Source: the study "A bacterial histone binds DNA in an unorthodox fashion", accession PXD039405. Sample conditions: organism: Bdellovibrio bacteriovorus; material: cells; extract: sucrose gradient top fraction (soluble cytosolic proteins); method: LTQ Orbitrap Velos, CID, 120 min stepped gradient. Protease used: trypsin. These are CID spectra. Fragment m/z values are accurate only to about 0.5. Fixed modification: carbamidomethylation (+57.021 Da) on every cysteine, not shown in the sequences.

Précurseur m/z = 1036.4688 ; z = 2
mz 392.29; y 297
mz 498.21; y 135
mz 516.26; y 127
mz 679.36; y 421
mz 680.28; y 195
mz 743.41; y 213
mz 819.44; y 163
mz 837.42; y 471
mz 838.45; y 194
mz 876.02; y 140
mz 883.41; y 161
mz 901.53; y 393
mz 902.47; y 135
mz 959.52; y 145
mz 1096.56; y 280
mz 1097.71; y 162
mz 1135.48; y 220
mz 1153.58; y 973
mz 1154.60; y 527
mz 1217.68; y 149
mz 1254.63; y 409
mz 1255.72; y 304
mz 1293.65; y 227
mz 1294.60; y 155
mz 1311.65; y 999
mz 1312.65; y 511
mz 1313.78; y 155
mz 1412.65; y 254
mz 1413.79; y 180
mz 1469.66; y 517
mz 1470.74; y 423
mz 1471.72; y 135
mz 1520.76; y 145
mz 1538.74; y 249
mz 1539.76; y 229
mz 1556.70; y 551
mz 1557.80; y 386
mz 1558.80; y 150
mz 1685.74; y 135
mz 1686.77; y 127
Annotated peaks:
* 392.29 = y4+
* 679.36 = y7+
* 837.42 = y9+
* 1096.56 = y12+
* 1153.58 = y13+
* 1254.63 = y14+
* 1311.65 = y15+
* 1412.65 = y16+
* 1469.66 = y17+
* 1556.70 = y18+
* 1685.74 = y19+
* 516.26 = b5+
* 819.44 = y9-H2O+
* 1135.48 = y13-H2O+
* 1293.65 = y15-H2O+
* 1538.74 = y18-H2O+
* 498.21 = b5-H2O+
* 743.41 = b8-H2O+
* 901.53 = b10-H2O+
* 1217.68 = b14-H2O+
* 680.28 = y7+ isotope
* 838.45 = y9+ isotope
* 902.47 = b10-H2O+ isotope
* 1097.71 = y12+ isotope
* 1154.60 = y13+ isotope
* 1255.72 = y14+ isotope
* 1312.65 = y15+ isotope
* 1413.79 = y16+ isotope
* 1470.74 = y17+ isotope
* 1557.80 = y18+ isotope
* 1686.77 = y19+ isotope
Top candidate: PTSTESGTGTGTGTGTGTESGTK
Chance of being right: 0.99
Elemental formula: C80H134N24O40
Monoisotopic mass: 2070.9189 Da
Matched intensity: 88%
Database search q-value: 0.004
Taxon: Bdellovibrio bacteriovorus
Observed mass: 2070.923 Da
Order taken from the database: P1-T4, T12-T14, G15-T16, G17-E19, S20-K23